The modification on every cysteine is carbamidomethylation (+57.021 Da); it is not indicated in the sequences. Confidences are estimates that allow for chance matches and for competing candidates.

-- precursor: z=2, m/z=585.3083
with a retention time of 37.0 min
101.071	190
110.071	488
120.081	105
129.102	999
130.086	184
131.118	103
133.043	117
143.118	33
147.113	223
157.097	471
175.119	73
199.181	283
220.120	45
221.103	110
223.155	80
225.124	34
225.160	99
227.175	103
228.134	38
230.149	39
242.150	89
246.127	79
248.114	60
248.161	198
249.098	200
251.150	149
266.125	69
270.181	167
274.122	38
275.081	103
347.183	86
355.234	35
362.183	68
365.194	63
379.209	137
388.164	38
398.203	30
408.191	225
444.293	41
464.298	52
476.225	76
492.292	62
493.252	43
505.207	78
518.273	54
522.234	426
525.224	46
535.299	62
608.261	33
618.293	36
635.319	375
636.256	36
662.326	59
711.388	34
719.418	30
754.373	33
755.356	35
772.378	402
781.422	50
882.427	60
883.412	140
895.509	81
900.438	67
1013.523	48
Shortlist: {"[+43.0058]-LLQHLNCTK": "very high"}
Error: -0.2 ppm
Explained intensity: 74%
Backbone bonds with an ion: 8 of 8
Precursor neutral mass: 1168.602 Da
Residues the ladder does not order: none
Assignments: 101.071 imm(Q) | 110.071 imm(H) | 129.102 a1 | 130.086 y1-NH3 | 133.043 imm(C(cam)) | 147.113 y1 | 157.097 b1 | 223.155 internal HL-CO | 228.134 internal LN | 230.149 y2-H2O | 242.150 internal LQ | 248.161 y2 | 251.150 internal HL | 266.125 internal QH | 270.181 b2 | 275.081 internal NC | 365.194 internal HLN | 379.209 internal LQH | 388.164 internal LNC | 408.191 y3 | 492.292 internal LQHL | 493.252 internal QHLN | 505.207 y4-NH3 | 518.273 b4-NH3 | 522.234 y4 | 525.224 internal HLNC | 535.299 b4 | 618.293 y5-NH3 | 635.319 y5 | 754.373 y6-H2O | 755.356 y6-NH3 | 772.378 y6 | 882.427 y7-H2O | 883.412 y7-NH3 | 900.438 y7 | 1013.523 y8

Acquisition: Sample from Homo sapiens. Recorded for this sample: clinical group: histologically normal; time: adult; material: monocytes; extract: basic reversed-phase peptide fractionation; method: basic reversed-phase fractionation, LTQ Orbitrap Velos; fraction: 16. Proteins were cut into peptides with trypsin. The fragments were produced by HCD.